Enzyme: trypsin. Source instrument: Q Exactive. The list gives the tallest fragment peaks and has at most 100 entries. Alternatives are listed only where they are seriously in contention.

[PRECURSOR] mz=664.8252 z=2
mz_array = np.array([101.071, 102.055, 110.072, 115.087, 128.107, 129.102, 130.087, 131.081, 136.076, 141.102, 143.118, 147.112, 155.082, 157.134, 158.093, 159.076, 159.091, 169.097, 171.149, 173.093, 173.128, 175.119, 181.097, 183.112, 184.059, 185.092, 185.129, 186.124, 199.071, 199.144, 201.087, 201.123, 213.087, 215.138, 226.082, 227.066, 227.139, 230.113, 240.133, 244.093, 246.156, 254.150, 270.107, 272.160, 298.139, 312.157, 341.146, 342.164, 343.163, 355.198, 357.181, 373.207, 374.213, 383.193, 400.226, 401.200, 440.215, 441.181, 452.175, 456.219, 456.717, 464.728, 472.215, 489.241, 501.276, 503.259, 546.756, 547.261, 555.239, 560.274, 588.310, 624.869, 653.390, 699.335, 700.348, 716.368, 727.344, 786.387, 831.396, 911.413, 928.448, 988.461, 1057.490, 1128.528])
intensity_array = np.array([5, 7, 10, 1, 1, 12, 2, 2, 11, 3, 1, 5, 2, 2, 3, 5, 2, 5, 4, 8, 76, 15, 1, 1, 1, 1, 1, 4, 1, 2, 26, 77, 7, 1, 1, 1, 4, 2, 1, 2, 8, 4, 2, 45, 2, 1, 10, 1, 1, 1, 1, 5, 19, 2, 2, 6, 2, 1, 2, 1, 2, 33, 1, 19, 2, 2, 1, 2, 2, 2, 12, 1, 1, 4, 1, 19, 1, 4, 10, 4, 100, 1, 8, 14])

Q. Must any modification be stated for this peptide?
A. Negative.

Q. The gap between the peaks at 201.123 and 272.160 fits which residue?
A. The observed gap, 71.037, agrees with the residue mass of alanine (A), 71.037.

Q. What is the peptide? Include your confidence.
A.
1. SLAEPDQVDQAR [99%]

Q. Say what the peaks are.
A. 175.119 [y1+], 246.156 [y2+], 374.213 [y3+], 489.241 [y4+], 588.310 [y5+], 716.368 [y6+], 831.396 [y7+], 928.448 [y8+], 464.728 [y8++], 1057.490 [y9+], 1128.528 [y10+], 201.123 [b2+], 272.160 [b3+], 401.200 [b4+], 158.093 [y1-NH3+], 472.215 [y4-NH3+], 699.335 [y6-NH3+], 911.413 [y8-NH3+], 456.219 [y8-NH3++], 183.112 [b2-H2O+], 254.150 [b3-H2O+], 383.193 [b4-H2O+], 173.128 [a2+], 373.207 [a4+], 157.134 [internal LA-CO], 173.093 [internal AE-CO], 185.092 [internal PD-CO], 185.129 [internal LA], 201.087 [internal AE], 213.087 [internal PD], 244.093 [internal DQ], 298.139 [internal AEP], 341.146 [internal PDQ], 343.163 [internal DQV], 440.215 [internal PDQV], 555.239 [internal PDQVD], 101.071 [imm(Q)], 102.055 [imm(E)]

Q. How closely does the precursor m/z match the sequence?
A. Theoretical m/z = 664.8257, thus error = -0.7 ppm.

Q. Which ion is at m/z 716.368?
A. The ion observed at m/z 716.368 is y6+. It represents the last 6 residues (QVDQAR), charge 1+.

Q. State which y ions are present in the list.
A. y1, y2, y3, y4, y5, y6, y7, y8, y9 and y10.